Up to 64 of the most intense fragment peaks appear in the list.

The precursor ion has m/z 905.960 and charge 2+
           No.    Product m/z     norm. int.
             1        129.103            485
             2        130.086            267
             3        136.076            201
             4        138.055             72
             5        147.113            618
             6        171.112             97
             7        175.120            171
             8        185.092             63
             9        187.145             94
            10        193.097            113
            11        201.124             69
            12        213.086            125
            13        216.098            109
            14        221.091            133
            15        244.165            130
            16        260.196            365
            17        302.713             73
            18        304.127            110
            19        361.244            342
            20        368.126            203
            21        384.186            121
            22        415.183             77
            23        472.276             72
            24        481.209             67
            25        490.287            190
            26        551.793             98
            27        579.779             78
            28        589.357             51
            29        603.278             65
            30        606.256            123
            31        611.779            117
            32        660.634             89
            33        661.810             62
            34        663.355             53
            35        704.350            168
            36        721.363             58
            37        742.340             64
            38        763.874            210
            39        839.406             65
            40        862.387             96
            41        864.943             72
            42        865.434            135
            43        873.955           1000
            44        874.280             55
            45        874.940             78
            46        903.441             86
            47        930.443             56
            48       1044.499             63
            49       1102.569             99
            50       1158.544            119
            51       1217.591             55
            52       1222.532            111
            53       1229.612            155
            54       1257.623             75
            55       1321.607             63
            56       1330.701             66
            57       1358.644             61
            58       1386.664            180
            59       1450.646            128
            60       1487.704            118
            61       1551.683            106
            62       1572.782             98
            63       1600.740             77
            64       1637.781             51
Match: GYM(ox)LLDRENNVETLK
P(correct): 99%
Elemental formula: C77H127N21O27S; Calculated monoisotopic mass: 1809.8931 Da; Explained intensity: 67%; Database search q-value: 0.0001; Taxon: Caenorhabditis elegans; Measured neutral mass: 1809.905 Da
Interpreted peaks:
129.10	y1-H2O
130.09	y1-NH3
136.08	imm(Y)
147.11	y1
193.10	a2
221.09	b2
260.20	y2
304.13	b3-CH4SO
361.24	y3
368.13	b3
472.28	y4-H2O
481.21	b4
490.29	y4
551.79	y9^2+
589.36	y5
603.28	b10-NH3^2+
611.78	b10^2+
865.43	b7
873.96	precursor-CH4SO^2+
1044.50	b9-CH4SO
1102.57	y9
1158.54	b10-CH4SO
1217.59	y10
1222.53	b10
1257.62	b11-CH4SO
1321.61	b11
1330.70	y11
1386.66	b12-CH4SO
1450.65	b12
1487.70	b13-CH4SO
1551.68	b13
1572.78	y13-H2O

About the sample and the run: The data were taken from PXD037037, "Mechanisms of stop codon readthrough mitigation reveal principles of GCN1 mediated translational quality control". Organisms in this study: Caenorhabditis elegans and Homo sapiens. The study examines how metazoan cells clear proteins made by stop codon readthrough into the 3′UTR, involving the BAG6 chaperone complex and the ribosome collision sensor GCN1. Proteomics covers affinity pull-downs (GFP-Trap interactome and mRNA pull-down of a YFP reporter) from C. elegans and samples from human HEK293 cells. Enzyme: trypsin. Recorded with HCD fragmentation (instrument: Q Exactive HF).